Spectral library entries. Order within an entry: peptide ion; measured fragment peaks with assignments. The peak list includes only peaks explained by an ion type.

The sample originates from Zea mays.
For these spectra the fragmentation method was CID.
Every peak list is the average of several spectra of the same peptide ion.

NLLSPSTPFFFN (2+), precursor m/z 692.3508
200.14, 13 <a2>; 228.13, 13 <b2>; 245.12, 9 <int(PF)>; 263.10, 10 <y2-NH3>;
267.14, 12 <int(FF-CO)>; 280.12, 27 <y2>; 295.14, 11 <int(FF)>; 341.21, 33 <b3>;
392.19, 20 <int(PFF)>; 427.19, 14 <y3>; 428.24, 38 <b4>; 530.25, 12 <int(PSTPF)>;
539.26, 17 <int(PFFF)>; 654.28, 14 <y5-NH3>; 671.31, 100 <y5>; 677.32, 24 <int(PSTPFF)>;
678.33, 16 <int(PSTPFF) 13C>; 695.36, 31 <b7-H2O>; 696.36, 26 <b7-H2O 13C>; 713.37, 39 <b7>;
772.36, 13 <y6>; 810.43, 9 <b8>; 939.42, 9 <y8-NH3>; 939.48, 10 <b9-H2O>;
940.48, 11 <b9-H2O 13C>; 956.44, 43 <y8>; 957.48, 46 <b9>; 1043.47, 21 <y9>;
1086.55, 13 <b10-H2O>; 1104.56, 28 <b10>
Chance of being right: 0.99

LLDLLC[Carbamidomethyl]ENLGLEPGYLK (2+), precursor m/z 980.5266
260.19, 5 <y2>; 423.25, 4 <y3>; 427.28, 13 <a4>; 455.28, 37 <b4>;
480.27, 4 <y4>; 502.22, 4 <int(DLLC[Carbamidomethyl])>; 540.37, 13 <a5>; 568.36, 29 <b5>;
577.33, 100 <y5>; 688.36, 7 <y6-H2O>; 696.84, 3 <y12++>; 700.40, 4 <a6>;
706.37, 38 <y6>; 728.39, 13 <b6>; 753.38, 4 <y13++>; 809.92, 5 <y14++>;
810.42, 5 <y14++ 13C>; 819.45, 12 <y7>; 829.44, 4 <a7>; 857.43, 13 <b7>;
867.43, 5 <y15++>; 876.47, 51 <y8>; 954.45, 5 <b8-NH3>; 971.48, 18 <b8>;
972.00, 14 <precursor-NH3++>; 989.55, 14 <y9>; 1067.53, 4 <b9-NH3>; 1084.56, 16 <b9>;
1103.60, 16 <y10>; 1141.58, 7 <b10>; 1232.64, 12 <y11>; 1254.66, 7 <b11>;
1383.70, 9 <b12>; 1392.67, 20 <y12>; 1505.75, 5 <y13>
Chance of being right: 0.99

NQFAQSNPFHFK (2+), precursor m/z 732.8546
226.08, 29 <b2-NH3>; 243.10, 28 <b2>; 390.17, 55 <b3>; 431.23, 40 <y3>;
432.23, 15 <y3 13C>; 461.21, 16 <b4>; 538.27, 14 <y9++>; 578.29, 21 <y4>;
589.26, 20 <b5>; 611.79, 31 <y10++>; 667.31, 42 <y11-NH3++>; 675.35, 98 <y5>;
675.82, 16 <y11++>; 724.34, 71 <precursor-NH3++>; 773.31, 14 <b7-NH3>; 789.39, 42 <y6>;
790.34, 15 <b7>; 876.42, 100 <y7>; 1004.48, 81 <y8>; 1075.52, 78 <y9>;
1171.51, 14 <b10>; 1222.59, 73 <y10>
Chance of being right: 0.99

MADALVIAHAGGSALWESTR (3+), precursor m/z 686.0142
258.10, 8 <int(ADA)>; 300.15, 15 <int(DAL)>; 318.11, 41 <b3>; 361.15, 10 <a4>;
363.19, 12 <y3>; 371.18, 14 <int(ADAL)>; 389.14, 28 <b4>; 399.22, 20 <int(DALV)>;
474.23, 19 <y4-H2O>; 492.23, 24 <y4>; 502.23, 16 <b5>; 601.29, 11 <b6>;
636.30, 57 <y12++>; 671.82, 41 <y13++>; 678.31, 58 <y5>; 728.36, 53 <y14++>;
777.89, 81 <y15++>; 834.44, 51 <y16++>; 869.95, 35 <y17++>; 927.47, 100 <y18++>;
949.46, 11 <y8>; 962.98, 85 <y19++>; 1006.49, 17 <y9>; 1134.54, 56 <y11>;
1271.60, 25 <y12>; 1342.64, 16 <y13>
Chance of being right: 0.99